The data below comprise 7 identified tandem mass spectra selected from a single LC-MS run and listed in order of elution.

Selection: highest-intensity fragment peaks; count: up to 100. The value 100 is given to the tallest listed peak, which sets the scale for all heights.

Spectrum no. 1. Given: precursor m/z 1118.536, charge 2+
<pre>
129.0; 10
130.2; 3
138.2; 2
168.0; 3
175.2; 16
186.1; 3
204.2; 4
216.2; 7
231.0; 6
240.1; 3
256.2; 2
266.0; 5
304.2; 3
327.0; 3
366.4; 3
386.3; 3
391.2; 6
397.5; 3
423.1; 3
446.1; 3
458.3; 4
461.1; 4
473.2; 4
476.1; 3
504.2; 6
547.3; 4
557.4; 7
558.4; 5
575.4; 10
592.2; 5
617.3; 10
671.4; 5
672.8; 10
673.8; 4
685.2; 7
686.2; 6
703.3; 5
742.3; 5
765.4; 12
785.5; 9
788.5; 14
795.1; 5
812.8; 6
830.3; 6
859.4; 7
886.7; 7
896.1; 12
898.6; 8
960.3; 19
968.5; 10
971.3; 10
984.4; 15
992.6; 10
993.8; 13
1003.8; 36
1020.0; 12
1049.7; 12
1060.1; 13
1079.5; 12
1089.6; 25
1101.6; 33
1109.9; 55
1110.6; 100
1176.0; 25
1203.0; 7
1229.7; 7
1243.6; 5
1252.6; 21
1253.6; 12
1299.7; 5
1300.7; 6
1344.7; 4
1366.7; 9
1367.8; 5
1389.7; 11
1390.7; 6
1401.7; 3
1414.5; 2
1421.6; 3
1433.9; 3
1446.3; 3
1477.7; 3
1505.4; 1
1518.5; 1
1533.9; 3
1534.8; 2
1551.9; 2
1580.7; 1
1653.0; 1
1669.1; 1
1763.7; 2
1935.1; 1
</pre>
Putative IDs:
- MVSKEQGSHYETAGNLLSER, probability 99%
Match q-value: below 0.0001; From protein: Microtubule-actin cross-linking factor 1, isoforms 1/2/3/4 (Macf1, Q9QXZ0); Protein's organism: Mus musculus; Observed mass: 2235.057 Da
Labelled peaks: y1 (175.2) | b2 (231.0) | y2 (304.2) | y3 (391.2) | y4 (504.2) | a5 (547.3) | b5-H2O (557.4) | b5 (575.4) | y5 (617.3) | b6-H2O (685.2) | b6 (703.3) | b7-H2O (742.3) | y7 (788.5) | b8-NH3 (830.3) | y8 (859.4) | y16(2+) (896.1) | y17(2+) (960.3) | b9 (984.4) | y18(2+) (1003.8) | y10 (1089.6) | parent-H2O(2+) (1109.9) | y11 (1252.6) | y11 iso1 (1253.6) | y12 (1389.7) | y12 iso1 (1390.7) | a14 (1477.7) | y14 (1533.9) | y14 iso1 (1534.8)

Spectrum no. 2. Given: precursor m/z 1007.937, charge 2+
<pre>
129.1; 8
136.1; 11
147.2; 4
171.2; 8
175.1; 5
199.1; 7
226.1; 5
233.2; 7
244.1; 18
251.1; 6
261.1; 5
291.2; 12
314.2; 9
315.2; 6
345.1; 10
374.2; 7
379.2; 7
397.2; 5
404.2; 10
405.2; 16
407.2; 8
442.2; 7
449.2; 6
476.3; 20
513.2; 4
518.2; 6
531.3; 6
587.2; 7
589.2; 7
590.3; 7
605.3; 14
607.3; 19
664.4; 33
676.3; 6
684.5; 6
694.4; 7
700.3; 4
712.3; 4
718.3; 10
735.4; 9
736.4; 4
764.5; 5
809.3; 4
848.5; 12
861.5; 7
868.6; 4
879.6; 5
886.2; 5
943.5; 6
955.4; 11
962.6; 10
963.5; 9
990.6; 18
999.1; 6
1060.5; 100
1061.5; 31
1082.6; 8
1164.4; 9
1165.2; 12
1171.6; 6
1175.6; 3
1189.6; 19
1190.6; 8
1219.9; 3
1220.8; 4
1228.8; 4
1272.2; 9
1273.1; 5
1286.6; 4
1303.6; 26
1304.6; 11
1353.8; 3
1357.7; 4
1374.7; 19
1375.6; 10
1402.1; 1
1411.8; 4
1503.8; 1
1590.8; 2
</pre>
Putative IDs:
- SSSYSEANEPDLQMANGSK, probability 99%
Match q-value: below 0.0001; From protein: Disabled homolog 2-interacting protein (Dab2ip, Q3UHC7); Protein's organism: Mus musculus; Observed mass: 2013.859 Da
Labelled peaks: y1-H2O (129.1) | imm Y (136.1) | b2 (175.1) | b3-H2O (244.1) | y3 (291.2) | a4 (397.2) | y4 (405.2) | b4-H2O (407.2) | y5 (476.3) | y6-H2O (589.2) | y6-NH3 (590.3) | y6 (607.3) | b7-H2O (694.4) | b7 (712.3) | y7-NH3 (718.3) | y7 (735.4) | y7 iso1 (736.4) | b8-NH3 (809.3) | y8 (848.5) | b9 (955.4) | y9 (963.5) | parent-H2O(2+) (999.1) | y10 (1060.5) | y10 iso1 (1061.5) | y11-H2O (1171.6) | y11 (1189.6) | y11 iso1 (1190.6) | y12-NH3 (1286.6) | y12 (1303.6) | y12 iso1 (1304.6) | y13-NH3 (1357.7) | y13 (1374.7) | y13 iso1 (1375.6) | y14 (1503.8) | y15 (1590.8)

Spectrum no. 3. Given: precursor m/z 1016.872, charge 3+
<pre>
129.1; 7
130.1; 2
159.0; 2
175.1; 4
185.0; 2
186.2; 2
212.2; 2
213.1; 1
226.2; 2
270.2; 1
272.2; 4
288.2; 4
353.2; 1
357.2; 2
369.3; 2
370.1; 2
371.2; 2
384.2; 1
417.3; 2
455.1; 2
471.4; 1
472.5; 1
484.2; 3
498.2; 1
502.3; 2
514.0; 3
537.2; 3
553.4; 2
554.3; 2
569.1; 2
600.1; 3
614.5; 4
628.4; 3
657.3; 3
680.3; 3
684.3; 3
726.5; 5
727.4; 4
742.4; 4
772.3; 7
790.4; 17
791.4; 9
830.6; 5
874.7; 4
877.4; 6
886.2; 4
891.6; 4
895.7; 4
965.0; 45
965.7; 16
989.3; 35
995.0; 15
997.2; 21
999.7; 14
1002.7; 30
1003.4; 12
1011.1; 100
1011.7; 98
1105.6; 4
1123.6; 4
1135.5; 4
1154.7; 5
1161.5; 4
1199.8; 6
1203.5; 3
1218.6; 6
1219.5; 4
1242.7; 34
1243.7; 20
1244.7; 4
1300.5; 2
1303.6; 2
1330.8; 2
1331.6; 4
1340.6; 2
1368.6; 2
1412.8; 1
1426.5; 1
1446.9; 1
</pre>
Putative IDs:
- KNVRDEAGRPVQTPAEIDEGFPLTRPR, probability 99%
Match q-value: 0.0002; From protein: LOC72520 protein (LOC72520, Q811J2); Protein's organism: Mus musculus; Observed mass: 3047.594 Da
Labelled peaks: y1 (175.1) | y2 (272.2) | b9(2+) (514.0) | b13(2+) (726.5) | b6 (742.4) | y14-H2O(2+) (790.4) | b18(2+) (989.3) | parent-H2O(3+) (1011.1) | b10-H2O (1105.6) | b10 (1123.6) | y22(2+) (1218.6) | y11 (1300.5)

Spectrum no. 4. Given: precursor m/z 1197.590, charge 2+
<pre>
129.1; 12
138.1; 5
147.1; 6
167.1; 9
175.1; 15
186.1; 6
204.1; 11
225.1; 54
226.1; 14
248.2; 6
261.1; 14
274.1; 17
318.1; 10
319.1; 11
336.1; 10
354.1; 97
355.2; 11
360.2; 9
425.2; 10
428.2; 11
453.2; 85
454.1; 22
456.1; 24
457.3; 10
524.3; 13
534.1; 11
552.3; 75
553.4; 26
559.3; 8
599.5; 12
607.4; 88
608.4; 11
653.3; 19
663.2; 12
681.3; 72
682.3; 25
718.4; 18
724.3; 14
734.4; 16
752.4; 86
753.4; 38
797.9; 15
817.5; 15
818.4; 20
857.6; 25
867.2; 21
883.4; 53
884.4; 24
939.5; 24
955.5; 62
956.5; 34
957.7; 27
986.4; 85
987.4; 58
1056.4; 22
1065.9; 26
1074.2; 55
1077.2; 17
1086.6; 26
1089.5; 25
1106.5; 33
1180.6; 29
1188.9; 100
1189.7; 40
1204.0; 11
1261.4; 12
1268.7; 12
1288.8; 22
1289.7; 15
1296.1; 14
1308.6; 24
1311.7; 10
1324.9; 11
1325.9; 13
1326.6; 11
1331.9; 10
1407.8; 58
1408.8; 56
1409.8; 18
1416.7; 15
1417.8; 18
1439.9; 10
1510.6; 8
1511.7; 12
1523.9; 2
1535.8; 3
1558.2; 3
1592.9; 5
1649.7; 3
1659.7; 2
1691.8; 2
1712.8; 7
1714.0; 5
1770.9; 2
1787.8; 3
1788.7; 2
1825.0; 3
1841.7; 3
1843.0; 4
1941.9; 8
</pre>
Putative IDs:
- KLGEMWNNLSDNEKQPYVTK, probability 99%
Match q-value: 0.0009; From protein: High mobility group protein B3 (Hmgb3, O54879); Protein's organism: Mus musculus; Observed mass: 2393.165 Da
Labelled peaks: y1-H2O (129.1) | y1 (147.1) | b2-NH3 (225.1) | y2 (248.2) | b4 (428.2) | b5 (559.3) | y5 (607.4) | y5 iso1 (608.4) | y6-NH3 (718.4) | b8-H2O (955.5) | b8-H2O iso1 (956.5) | b18(2+) (1074.2) | y18(2+) (1077.2) | b9 (1086.6) | y9-NH3 (1089.5) | y9 (1106.5) | parent-H2O(2+) (1188.9) | b11 (1288.8) | b11 iso1 (1289.7) | y11 (1308.6) | y13 (1535.8) | y14 (1649.7) | b14 (1659.7) | b15-NH3 (1770.9) | b15 (1787.8) | b15 iso1 (1788.7)

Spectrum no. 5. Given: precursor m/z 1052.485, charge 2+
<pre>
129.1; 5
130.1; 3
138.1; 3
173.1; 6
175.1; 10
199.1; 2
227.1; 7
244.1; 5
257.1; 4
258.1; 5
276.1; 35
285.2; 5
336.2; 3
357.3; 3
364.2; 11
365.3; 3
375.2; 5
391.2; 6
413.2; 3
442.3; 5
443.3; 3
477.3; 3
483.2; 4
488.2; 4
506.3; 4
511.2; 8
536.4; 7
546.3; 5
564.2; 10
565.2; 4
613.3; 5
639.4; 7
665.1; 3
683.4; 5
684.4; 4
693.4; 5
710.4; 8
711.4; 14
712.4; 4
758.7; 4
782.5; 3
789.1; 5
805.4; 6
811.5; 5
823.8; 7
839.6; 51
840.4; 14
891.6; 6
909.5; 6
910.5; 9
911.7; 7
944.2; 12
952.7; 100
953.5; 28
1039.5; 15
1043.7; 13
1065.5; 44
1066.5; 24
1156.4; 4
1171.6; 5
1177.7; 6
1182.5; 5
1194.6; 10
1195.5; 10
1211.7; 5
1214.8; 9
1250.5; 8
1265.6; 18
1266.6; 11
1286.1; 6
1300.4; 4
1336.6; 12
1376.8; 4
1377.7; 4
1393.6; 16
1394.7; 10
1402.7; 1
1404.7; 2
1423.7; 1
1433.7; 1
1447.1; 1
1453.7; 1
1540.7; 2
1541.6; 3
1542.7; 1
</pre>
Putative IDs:
- SLPEHFQAEPYGLEDDTR, probability 99%
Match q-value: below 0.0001; From protein: Splicing regulator ARVCF (Arvcf, P98203); Protein's organism: Mus musculus; Observed mass: 2102.955 Da
Labelled peaks: a2 (173.1) | y1 (175.1) | y2-H2O (258.1) | y2 (276.1) | y3 (391.2) | y4-H2O (488.2) | y4 (506.3) | b9-H2O(2+) (511.2) | a5 (536.4) | b5-H2O (546.3) | b5 (564.2) | b5 iso1 (565.2) | a6 (683.4) | b6-H2O (693.4) | b6 (711.4) | b6 iso1 (712.4) | y7 (805.4) | a7 (811.5) | y14(2+) (839.6) | b8 (910.5) | y16(2+) (952.7) | b9 (1039.5) | parent-H2O(2+) (1043.7) | y9 (1065.5) | y9 iso1 (1066.5) | y10 (1194.6) | y11 (1265.6) | y11 iso1 (1266.6) | y12 (1393.6) | y12 iso1 (1394.7) | y13 (1540.7) | y13 iso1 (1541.6)

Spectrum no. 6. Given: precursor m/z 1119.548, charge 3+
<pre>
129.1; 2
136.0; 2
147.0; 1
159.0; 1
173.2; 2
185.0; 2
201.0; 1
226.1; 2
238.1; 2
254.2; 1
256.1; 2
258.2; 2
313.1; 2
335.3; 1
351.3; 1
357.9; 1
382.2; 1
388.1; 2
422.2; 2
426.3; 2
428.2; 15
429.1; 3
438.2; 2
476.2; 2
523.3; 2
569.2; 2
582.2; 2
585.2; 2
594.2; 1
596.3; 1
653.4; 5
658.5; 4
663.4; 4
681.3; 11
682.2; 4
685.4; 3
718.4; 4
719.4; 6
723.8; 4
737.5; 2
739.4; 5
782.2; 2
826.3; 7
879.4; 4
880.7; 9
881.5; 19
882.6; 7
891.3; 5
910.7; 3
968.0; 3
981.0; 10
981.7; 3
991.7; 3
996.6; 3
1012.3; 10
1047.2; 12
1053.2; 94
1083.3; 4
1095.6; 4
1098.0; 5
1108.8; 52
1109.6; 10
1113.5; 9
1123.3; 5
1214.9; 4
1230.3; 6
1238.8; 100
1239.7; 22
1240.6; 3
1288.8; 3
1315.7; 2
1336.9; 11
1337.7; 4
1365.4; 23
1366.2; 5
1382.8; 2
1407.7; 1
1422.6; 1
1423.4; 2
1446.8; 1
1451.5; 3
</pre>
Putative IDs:
- AEPSAGDGPVPYPQSSGSLIMPRPNSVAATSSTK, probability 99%
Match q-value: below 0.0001; From protein: Protein TANC1 (Tanc1, Q0VGY8); Protein's organism: Mus musculus; Observed mass: 3355.622 Da
Labelled peaks: imm Y (136.0) | a2 (173.2) | y9(2+) (426.3) | a5 (428.2) | b8 (685.4) | y17(2+) (880.7) | b10 (881.5) | b10 iso1 (882.6) | y29(3+) (968.0) | y30(3+) (991.7) | y32-H2O(3+) (1047.2) | y32(3+) (1053.2) | y22(2+) (1108.8) | y24(2+) (1238.8) | y13 (1315.7) | y26(2+) (1336.9) | y27(2+) (1365.4) | y29(2+) (1451.5)

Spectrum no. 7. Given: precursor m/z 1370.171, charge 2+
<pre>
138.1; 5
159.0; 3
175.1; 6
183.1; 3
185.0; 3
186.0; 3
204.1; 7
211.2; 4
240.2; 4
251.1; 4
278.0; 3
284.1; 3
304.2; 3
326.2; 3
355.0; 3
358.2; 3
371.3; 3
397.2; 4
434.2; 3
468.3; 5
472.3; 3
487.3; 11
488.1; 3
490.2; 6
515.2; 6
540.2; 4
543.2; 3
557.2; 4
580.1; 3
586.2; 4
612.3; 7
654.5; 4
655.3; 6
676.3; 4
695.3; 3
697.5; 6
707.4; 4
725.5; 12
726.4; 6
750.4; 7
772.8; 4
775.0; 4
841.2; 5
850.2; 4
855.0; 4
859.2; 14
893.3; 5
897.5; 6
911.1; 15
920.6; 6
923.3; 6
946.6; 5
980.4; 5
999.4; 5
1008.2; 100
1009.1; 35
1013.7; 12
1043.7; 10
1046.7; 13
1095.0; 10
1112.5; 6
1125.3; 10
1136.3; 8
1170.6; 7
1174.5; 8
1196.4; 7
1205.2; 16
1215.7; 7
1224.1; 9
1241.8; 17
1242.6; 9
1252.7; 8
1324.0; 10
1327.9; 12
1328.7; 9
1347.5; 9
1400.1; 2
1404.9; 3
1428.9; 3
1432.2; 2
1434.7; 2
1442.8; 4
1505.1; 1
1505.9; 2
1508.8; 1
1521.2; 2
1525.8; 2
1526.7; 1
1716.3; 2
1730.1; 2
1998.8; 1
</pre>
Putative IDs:
- SGLPLWAPPHSAPGENCPSPSAVPAGSR, probability 90%
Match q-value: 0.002; From protein: RIKEN cDNA 2900026A02 gene (2900026A02Rik, A0A1B0GR85); Protein's organism: Mus musculus; Observed mass: 2738.327 Da
Labelled peaks: imm W (159.0) | y1 (175.1) | b3-H2O (240.2) | b4 (355.0) | b5 (468.3) | y5 (487.3) | y5 iso1 (488.1) | y6 (586.2) | b6 (654.5) | a7 (697.5) | b7-H2O (707.4) | b7 (725.5) | y19(2+) (911.1) | y21(2+) (1008.2) | y22(2+) (1043.7) | y23(2+) (1136.3) | y25(2+) (1241.8) | y16-NH3 (1508.8) | y16 (1525.8) | y16 iso1 (1526.7)

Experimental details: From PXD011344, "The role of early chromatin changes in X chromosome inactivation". The origin of the sample is Mus musculus. Conditions of this sample: strain: TX1072 female embryonic stem cell line or derived clone; material: embryonic stem cell nuclear extract; extract: anti-FLAG immunoprecipitation, on-bead digest. The proteins had been digested by trypsin. MS/MS on Orbitrap Fusion, fragmentation by HCD. Expect fragment mass errors of up to 0.5 m/z.